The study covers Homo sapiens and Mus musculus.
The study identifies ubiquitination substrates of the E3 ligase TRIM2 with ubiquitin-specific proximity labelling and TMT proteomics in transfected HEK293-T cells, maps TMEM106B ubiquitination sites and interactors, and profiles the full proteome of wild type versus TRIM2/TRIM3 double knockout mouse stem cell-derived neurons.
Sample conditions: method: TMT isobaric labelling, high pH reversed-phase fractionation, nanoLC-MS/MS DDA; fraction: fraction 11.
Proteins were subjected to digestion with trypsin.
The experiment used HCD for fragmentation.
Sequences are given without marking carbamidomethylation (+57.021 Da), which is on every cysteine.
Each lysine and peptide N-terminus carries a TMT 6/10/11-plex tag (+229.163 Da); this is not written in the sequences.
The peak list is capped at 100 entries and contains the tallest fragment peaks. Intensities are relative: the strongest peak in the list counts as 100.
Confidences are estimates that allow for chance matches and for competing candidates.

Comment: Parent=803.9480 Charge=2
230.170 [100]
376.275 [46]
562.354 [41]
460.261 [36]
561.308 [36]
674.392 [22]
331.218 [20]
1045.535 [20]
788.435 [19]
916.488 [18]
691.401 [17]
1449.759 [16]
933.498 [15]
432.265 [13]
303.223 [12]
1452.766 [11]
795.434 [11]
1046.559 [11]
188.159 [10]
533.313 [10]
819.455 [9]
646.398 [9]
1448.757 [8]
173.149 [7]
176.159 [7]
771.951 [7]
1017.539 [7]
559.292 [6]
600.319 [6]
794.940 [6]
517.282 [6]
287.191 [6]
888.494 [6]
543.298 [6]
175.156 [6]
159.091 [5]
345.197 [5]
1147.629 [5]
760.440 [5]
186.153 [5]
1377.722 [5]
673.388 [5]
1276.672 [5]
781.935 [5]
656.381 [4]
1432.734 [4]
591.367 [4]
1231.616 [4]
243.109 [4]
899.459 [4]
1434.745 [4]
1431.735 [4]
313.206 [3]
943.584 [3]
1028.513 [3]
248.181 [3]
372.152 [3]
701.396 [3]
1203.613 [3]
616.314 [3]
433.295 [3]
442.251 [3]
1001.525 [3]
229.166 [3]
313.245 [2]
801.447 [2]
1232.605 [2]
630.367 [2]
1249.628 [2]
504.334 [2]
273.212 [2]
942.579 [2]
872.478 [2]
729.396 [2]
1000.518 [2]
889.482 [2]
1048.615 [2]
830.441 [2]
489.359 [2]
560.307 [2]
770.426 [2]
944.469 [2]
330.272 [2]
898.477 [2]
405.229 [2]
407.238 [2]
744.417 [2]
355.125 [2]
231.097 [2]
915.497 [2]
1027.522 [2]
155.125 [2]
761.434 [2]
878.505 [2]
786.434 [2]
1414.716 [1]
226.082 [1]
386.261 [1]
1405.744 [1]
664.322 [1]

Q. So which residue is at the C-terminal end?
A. Lysine, K.

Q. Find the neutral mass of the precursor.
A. 1605.881 Da, from (m/z − 1.00728) × 2.

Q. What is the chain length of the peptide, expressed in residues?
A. Peptide length = 9 residues.

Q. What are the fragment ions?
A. 230.17 intact tag, 376.28 y1+, 562.35 y2+, 460.26 b2+, 561.31 b3+, 674.39 b4+, 331.22 b1+, 1045.54 b7+, 788.44 b5+, 916.49 b6+, 691.40 y3+, 933.50 y5+, 432.27 a2+, 303.22 a1+, 795.43 p-NH3++, 533.31 a3+, 819.46 y4+, 646.40 a4+, 1017.54 a7+, 794.94 p-H2O++, 888.49 a6+, 543.30 b3-H2O+, 159.09 imm W, 1147.63 y7+, 760.44 a5+, 673.39 y3-H2O+, 1276.67 y8+, 656.38 b4-H2O+, 1231.62 b8+, 243.11 NQ internal, 899.46 b6-NH3+, 1028.51 b7-NH3+, 372.15 NQE internal, 1203.61 a8+, 442.25 b2-H2O+, 801.45 y4-H2O+, 770.43 b5-H2O+, 898.48 b6-H2O+, 231.10 ET internal, 1027.52 b7-H2O+

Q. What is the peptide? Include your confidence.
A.
1. TETLNQEWK (very high, 99%)

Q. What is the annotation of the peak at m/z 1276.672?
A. The peak at m/z 1276.672 is assigned to y8+, which represents the last 8 residues (ETLNQEWK), charge 1+.

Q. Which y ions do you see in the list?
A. y1, y2, y3, y4, y5, y7 and y8.